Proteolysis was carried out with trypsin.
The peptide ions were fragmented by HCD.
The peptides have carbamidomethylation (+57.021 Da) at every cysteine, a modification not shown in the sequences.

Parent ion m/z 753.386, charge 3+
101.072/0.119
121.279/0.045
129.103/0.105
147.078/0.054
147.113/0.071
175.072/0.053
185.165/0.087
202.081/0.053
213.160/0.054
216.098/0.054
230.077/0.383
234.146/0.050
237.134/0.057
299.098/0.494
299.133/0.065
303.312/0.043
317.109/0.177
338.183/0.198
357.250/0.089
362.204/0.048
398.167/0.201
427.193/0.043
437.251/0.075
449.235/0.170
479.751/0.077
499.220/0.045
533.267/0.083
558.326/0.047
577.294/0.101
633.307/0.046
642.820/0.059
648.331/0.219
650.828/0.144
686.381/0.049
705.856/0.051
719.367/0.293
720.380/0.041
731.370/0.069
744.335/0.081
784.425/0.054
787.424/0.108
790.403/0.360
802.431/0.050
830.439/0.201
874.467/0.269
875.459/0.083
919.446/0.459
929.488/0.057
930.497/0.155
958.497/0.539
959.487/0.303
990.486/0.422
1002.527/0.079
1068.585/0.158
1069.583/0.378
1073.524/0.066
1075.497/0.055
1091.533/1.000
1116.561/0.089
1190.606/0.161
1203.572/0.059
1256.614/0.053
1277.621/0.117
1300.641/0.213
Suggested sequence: SSTTRPTVQPSNQSTQSNPIK, confident
Theoretical neutral mass: 2257.1299 Da
Neutral mass: 2257.136 Da
Order not fixed by the main ion series: T3-R5, P6-T7, P10-S11, S17-N18, P19-I20
Interpreted peaks: 147.113 y1, 357.250 y3, 558.326 y5, 686.381 y6, 787.424 y7, 874.467 y8, 1002.527 y9, 1116.561 y10, 1300.641 y12, 650.828 y12++, 175.072 b2, 533.267 b5, 731.370 b7, 830.439 b8, 958.497 b9, 479.751 b9++, 1256.614 b12, 129.103 y1-H2O, 705.856 y13-H2O++, 147.078 a2, 930.497 a9, 299.133 int PSN, 427.193 int QPSN, 101.072 immonium Q
Probably mixed in: NDSVTAEAAAQSGASK [z=2] - 230.077 b2, 234.146 y2, 317.109 b3, 362.204 y4, 449.235 y5, 577.294 y6, 648.331 y7, 719.367 y8, 790.403 y9, 919.446 y10, 990.486 y11, 1091.533 y12, 1190.606 y13